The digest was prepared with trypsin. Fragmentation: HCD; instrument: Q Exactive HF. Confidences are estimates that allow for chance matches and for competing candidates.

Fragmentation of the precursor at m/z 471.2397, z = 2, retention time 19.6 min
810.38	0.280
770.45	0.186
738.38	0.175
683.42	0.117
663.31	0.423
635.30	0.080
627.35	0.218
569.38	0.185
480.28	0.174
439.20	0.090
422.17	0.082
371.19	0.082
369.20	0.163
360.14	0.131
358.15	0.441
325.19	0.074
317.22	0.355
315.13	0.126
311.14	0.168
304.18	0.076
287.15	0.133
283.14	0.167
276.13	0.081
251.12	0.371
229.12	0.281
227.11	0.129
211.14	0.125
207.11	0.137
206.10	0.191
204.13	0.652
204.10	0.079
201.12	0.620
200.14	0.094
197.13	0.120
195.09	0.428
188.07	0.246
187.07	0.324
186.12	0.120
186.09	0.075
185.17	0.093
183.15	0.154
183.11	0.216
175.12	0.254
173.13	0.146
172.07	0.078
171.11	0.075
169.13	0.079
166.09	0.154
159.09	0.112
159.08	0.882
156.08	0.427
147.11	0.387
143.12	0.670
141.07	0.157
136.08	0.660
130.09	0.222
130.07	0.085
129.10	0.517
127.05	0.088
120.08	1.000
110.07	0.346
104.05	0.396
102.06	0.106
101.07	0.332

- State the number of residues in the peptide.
  Peptide length = 8 residues.

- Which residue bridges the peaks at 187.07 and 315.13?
  The interval measures 128.06 and matches glutamine (Q), residue mass 128.06.

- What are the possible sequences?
  DAQFYLGK [almost certain, 99%]

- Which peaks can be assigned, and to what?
  y1 +K (147.11), y2 +G (204.13), y3 +L (317.22), y4 +Y (480.28), y5 +F (627.35), b2 +DA (187.07), b3 +Q (315.13), y1-H2O (129.10), y1-NH3 (130.09), y2-H2O (186.12), y6-NH3 (738.38), a2 (159.08), internal-QFY (439.20), immonium Q (101.07), immonium F (120.08), immonium Y (136.08)

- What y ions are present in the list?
  y1, y2, y3, y4 and y5.